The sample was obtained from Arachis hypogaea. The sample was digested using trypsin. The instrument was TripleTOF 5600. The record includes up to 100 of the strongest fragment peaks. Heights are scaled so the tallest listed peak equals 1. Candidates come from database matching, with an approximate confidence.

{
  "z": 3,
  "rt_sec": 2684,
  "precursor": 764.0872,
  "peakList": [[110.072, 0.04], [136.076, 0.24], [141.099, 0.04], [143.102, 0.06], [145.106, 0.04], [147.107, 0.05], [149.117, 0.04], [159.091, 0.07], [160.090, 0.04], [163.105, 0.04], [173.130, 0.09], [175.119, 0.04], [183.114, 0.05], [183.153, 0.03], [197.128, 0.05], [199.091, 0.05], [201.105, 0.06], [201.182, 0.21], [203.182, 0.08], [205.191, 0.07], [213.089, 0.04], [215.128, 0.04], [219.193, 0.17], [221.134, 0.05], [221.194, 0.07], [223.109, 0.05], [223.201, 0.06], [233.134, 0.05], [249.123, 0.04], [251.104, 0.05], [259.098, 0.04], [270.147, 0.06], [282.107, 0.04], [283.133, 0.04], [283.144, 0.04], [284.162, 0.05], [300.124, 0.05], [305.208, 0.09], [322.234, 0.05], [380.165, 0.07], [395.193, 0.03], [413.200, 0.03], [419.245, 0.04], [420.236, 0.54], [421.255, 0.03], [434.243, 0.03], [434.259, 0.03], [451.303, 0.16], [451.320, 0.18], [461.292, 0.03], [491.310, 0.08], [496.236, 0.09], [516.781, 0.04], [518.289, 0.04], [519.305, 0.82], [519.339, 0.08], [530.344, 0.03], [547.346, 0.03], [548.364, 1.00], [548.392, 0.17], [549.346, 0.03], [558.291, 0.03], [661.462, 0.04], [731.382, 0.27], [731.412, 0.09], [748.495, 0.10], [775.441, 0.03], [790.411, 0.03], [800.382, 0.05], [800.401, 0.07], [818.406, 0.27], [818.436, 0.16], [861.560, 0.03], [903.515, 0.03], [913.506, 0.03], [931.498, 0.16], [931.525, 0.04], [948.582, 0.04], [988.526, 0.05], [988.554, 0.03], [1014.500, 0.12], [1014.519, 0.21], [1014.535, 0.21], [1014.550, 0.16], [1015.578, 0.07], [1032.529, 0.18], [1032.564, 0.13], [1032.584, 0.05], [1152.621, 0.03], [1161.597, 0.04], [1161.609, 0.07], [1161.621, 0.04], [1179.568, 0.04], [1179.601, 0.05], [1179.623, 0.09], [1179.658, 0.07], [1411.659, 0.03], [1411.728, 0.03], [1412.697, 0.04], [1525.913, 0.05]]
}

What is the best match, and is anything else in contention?
(itraq8)-DVPDSLTFYSLSLPK(itraq8) (high, 99%)

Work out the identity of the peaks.
imm Y 136.076
int. VP 197.128
int. TF 249.123
int. PDSL 413.200
b1 420.236
y1 451.320
a2 491.310
b2 519.305
y2 548.364
y3 661.462
b4 731.382
y4 748.495
b5-H2O 800.401
b5 818.406
y5 861.560
b6-H2O 913.506
b6 931.498
y6 948.582
b7-H2O 1014.535
b7 1032.564
b8-H2O 1161.609
b8 1179.623
b10-H2O 1411.728